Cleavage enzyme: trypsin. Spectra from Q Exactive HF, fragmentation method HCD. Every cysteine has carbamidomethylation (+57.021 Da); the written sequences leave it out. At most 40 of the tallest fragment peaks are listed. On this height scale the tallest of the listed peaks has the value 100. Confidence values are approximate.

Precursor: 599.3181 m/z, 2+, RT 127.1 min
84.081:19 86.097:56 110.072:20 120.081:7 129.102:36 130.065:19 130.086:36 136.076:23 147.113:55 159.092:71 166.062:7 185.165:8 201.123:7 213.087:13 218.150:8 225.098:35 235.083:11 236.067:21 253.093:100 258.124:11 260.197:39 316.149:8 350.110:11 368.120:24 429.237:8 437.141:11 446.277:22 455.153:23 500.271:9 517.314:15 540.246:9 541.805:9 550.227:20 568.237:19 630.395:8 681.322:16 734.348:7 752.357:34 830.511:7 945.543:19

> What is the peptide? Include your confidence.
DHDSIIAWLK
Confidence: 0.99

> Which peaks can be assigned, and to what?
m/z 147.113: y1
m/z 260.197: y2
m/z 446.277: y3
m/z 517.314: y4
m/z 630.395: y5
m/z 830.511: y7
m/z 945.543: y8
m/z 541.805: y9 2+
m/z 253.093: b2
m/z 368.120: b3
m/z 455.153: b4
m/z 568.237: b5
m/z 681.322: b6
m/z 752.357: b7
m/z 129.102: y1-H2O
m/z 130.086: y1-NH3
m/z 235.083: b2-H2O
m/z 350.110: b3-H2O
m/z 437.141: b4-H2O
m/z 550.227: b5-H2O
m/z 734.348: b7-H2O
m/z 225.098: a2
m/z 540.246: a5
m/z 201.123: int. SI
m/z 258.124: int. AW
m/z 316.149: int. DSI
m/z 429.237: int. DSII
m/z 84.081: imm K-NH3
m/z 86.097: imm L/I
m/z 110.072: imm H
m/z 159.092: imm W

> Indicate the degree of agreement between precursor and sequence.
Calculation gives m/z 599.3168, hence an error of +2.2 ppm.